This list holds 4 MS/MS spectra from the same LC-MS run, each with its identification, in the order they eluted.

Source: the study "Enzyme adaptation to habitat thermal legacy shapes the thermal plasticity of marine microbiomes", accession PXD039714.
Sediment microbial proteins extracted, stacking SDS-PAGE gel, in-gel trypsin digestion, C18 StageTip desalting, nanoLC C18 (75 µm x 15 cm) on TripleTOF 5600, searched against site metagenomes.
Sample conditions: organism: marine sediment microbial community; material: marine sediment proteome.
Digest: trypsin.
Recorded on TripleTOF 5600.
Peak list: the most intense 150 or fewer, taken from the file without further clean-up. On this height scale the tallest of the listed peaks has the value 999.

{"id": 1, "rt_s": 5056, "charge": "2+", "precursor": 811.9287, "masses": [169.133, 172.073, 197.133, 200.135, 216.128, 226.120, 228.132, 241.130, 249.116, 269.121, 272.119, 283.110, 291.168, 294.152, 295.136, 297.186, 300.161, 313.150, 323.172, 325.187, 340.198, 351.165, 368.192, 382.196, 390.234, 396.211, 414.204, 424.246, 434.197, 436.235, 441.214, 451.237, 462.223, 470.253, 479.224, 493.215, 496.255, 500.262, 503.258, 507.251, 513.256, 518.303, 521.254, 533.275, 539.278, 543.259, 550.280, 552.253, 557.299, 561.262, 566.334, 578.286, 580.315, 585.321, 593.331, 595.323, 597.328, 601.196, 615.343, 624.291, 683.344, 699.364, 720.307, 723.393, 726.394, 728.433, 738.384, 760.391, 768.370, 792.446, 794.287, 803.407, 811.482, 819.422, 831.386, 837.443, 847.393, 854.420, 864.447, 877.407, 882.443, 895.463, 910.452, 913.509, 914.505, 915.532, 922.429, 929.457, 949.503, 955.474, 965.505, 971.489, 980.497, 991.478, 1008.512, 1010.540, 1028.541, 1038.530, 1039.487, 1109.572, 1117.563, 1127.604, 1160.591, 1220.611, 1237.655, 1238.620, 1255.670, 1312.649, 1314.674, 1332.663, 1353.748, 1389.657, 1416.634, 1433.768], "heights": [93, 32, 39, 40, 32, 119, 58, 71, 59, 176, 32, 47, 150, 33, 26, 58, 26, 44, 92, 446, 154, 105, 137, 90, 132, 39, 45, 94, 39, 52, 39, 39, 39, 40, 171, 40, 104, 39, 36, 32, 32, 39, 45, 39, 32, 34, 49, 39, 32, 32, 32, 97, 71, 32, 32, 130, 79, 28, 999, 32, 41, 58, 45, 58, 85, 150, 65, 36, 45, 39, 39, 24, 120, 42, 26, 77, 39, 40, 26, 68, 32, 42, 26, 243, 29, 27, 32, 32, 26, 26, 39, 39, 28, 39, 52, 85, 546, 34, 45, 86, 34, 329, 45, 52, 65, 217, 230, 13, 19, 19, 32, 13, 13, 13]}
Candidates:
#1 GNPVQVNGELPQVGSK	secure
Modifications: none
Chemical formula: C69H115N21O24
Theoretical neutral mass: 1621.8424 Da
Bond coverage: 10 of 15
Precursor neutral mass: 1621.843 Da
Order taken from the database: G1-N2, N7-E9, G14-K16
Peak identities: b2 (172.073), int PQ (226.120), a3 (241.130), b3 (269.121), y3 (291.168), int PVQ (325.187), a4 (340.198), b4-17 (351.165), b4 (368.192), y4 (390.234), b5-17 (479.224), b5 (496.255), y5 (518.303), b6-17 (578.286), b6 (595.323), y6-18 (597.328), y6 (615.343), y14^2+ (726.394), y7 (728.433), parent-17^2+ (803.407), b9-18 (877.407), b10-17 (991.478), b10 (1008.512), y10-18 (1010.540), y10 (1028.541), y11 (1127.604), y12-18 (1237.655), y12-17 (1238.620), y12 (1255.670), b13-18 (1314.674), y14-18 (1433.768)

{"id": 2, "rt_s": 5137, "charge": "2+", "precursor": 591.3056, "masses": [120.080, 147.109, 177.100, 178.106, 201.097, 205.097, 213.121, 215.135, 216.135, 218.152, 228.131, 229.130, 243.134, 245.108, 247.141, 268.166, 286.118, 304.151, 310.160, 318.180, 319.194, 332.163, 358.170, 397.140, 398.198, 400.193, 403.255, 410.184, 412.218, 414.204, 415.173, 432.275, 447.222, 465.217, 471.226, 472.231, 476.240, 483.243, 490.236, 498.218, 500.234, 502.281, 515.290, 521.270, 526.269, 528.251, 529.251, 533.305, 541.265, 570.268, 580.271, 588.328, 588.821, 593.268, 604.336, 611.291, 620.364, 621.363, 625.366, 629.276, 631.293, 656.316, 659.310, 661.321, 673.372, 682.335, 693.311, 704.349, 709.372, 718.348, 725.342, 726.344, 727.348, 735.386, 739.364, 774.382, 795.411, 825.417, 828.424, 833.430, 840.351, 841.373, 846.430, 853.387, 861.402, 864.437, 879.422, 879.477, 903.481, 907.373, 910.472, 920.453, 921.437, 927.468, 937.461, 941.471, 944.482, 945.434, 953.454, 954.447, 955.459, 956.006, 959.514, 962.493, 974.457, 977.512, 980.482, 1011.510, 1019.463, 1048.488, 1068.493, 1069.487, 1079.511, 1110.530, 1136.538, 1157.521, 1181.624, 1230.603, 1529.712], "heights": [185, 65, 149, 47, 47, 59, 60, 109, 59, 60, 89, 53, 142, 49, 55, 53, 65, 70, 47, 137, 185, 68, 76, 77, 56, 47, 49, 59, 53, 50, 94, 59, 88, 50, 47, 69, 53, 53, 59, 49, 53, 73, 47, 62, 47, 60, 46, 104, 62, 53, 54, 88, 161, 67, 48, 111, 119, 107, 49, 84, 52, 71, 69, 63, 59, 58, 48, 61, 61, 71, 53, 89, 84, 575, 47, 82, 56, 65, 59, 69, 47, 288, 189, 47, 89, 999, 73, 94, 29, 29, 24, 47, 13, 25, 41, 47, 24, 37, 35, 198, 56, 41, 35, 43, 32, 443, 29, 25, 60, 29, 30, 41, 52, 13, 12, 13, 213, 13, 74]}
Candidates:
#1 GFIEDSTLTAK	secure
Modifications: none
Chemical formula: C52H84N12O19
Theoretical neutral mass: 1180.5976 Da
Bond coverage: 7 of 10
Precursor neutral mass: 1180.597 Da
Order taken from the database: G1-F2, S6-T7, A10-K11
Peak identities: imm. F (120.080), a2 (177.100), b2 (205.097), y2 (218.152), b3 (318.180), y3 (319.194), y4 (432.275), b4 (447.222), y6 (620.364), y7-17 (718.348), y7 (735.386), y8-18 (846.430), y8 (864.437), y9-18 (959.514), y9 (977.512)

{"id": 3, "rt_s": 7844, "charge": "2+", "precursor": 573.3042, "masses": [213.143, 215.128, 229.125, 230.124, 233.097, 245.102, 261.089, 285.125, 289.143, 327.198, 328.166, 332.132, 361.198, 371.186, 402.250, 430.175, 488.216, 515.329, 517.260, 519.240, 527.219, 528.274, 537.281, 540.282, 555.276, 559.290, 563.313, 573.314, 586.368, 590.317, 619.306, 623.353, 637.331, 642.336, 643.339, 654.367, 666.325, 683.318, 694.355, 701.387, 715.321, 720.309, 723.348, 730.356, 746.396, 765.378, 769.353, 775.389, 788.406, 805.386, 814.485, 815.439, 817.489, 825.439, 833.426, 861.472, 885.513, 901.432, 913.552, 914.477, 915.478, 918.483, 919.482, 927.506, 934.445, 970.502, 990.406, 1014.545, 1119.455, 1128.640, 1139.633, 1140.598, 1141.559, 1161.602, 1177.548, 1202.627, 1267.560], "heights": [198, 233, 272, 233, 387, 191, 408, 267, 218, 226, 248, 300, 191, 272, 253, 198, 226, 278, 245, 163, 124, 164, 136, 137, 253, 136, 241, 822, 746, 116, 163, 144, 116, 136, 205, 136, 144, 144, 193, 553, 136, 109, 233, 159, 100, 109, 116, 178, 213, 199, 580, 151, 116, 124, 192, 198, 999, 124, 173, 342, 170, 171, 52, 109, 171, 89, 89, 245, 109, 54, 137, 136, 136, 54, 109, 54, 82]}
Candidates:
#1 MEALDALLNR	secure
Modifications: none
Chemical formula: C48H84N14O16S
Theoretical neutral mass: 1144.5910 Da
Bond coverage: 7 of 9
Precursor neutral mass: 1144.594 Da
Order taken from the database: L8-R10
Peak identities: a2 (233.097), b2 (261.089), b3 (332.132), y3 (402.250), y4 (515.329), y5 (586.368), y6 (701.387), y7 (814.485), y8 (885.513), y9 (1014.545)

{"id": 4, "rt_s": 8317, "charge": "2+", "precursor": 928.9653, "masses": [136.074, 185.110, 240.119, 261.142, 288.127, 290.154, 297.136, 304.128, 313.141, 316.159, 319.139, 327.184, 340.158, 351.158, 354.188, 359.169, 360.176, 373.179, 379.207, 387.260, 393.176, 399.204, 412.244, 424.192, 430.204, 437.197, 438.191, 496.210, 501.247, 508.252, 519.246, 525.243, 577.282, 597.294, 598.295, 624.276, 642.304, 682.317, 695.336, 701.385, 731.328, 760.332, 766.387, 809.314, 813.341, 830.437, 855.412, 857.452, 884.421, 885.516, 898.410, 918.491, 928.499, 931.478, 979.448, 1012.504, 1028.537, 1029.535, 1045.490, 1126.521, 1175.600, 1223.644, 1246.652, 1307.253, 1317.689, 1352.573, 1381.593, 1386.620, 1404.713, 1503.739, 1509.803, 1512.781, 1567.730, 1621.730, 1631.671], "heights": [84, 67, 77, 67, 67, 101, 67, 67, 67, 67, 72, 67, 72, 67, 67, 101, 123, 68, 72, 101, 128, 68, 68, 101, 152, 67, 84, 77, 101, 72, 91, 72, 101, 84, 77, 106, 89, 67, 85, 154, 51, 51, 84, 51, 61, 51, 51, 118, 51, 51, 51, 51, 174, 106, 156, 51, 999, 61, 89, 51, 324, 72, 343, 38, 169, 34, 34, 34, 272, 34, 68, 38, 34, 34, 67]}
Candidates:
#1 FAAYSAAFPTEANELVR	secure
Modifications: none
Chemical formula: C85H125N21O26
Theoretical neutral mass: 1855.9105 Da
Bond coverage: 10 of 16
Precursor neutral mass: 1855.916 Da
Order taken from the database: A12-R17
Peak identities: imm. Y (136.074), b3 (290.154), int AAYS (393.176), b7 (682.317), y6 (701.385), y7 (830.437), y16^2+ (855.412), y8 (931.478), y9 (1028.537), y9 13C (1029.535), y10 (1175.600), y11 (1246.652), y12 (1317.689), y13 (1404.713)